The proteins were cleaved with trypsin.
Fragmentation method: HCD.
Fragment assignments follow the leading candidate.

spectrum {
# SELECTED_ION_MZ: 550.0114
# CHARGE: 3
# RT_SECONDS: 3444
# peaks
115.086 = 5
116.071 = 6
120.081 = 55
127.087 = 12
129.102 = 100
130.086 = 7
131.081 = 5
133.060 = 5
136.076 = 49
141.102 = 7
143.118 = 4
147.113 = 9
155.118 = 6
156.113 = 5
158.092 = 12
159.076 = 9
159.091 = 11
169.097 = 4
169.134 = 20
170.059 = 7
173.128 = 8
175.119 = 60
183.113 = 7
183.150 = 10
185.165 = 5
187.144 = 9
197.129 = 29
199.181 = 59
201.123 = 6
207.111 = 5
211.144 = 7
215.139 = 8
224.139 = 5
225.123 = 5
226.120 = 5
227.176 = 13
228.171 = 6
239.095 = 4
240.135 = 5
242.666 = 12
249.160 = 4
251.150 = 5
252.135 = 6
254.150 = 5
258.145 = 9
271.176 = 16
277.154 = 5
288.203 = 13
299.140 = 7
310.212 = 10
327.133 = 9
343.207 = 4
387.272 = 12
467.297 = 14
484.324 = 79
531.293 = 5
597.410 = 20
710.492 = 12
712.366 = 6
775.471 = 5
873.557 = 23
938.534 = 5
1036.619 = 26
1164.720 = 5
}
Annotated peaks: y1 +R at 175.119, y2 +I at 288.203, y3 +V at 387.272, y4 +P at 484.324, y4++ at 242.666, y5 +L at 597.410, y6 +I at 710.492, y7 +Y at 873.557, y8 +Y at 1036.619, b2 +LI at 227.176, b7 at 775.471, b8 +Y at 938.534, y1-NH3 at 158.092, y2-NH3 at 271.176, y4-NH3 at 467.297, b3-H2O at 310.212, a2 at 199.181, internal TG-CO at 131.081, internal TG at 159.076, internal PV-CO at 169.134, internal LP-CO at 183.150, internal IT-CO at 187.144, internal PV at 197.129, internal LP at 211.144, internal IT at 215.139, internal VK at 228.171, internal TGV-H2O at 240.135, internal YI-CO at 249.160, internal TGV at 258.145, internal YI at 277.154, internal YY-CO at 299.140, internal YY at 327.133, immonium Y at 136.076
Best match: LITGVKYYILPVIR [90%]; alternatively LLTGVKYYILPVIR [10%]
Formula: C81H134N18O18; Matched intensity: 64%; Precursor neutral mass: 1647.012 Da